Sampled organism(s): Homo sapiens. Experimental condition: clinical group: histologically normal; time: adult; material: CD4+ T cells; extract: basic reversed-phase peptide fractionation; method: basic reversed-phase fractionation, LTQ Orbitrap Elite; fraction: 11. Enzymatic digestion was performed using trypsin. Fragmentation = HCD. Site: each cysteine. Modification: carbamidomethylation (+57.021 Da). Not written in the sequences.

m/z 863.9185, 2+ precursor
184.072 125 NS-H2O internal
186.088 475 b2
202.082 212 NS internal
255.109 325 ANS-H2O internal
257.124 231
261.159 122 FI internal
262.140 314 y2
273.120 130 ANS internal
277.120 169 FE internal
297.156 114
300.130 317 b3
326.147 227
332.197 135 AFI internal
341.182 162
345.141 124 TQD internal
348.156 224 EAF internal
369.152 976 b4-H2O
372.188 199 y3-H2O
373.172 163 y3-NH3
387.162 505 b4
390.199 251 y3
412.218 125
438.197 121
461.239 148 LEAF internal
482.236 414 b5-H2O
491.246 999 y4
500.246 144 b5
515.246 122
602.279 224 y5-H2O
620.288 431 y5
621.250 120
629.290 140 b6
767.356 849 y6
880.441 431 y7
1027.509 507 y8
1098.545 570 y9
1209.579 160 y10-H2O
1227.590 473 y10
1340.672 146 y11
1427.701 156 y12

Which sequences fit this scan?
(+43.01)-AANSLEAFIFETQDK
Confidence: 99%
Alternative assignments: n/a

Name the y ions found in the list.
y2, y3, y4, y5, y6, y7, y8, y9, y10, y11 and y12.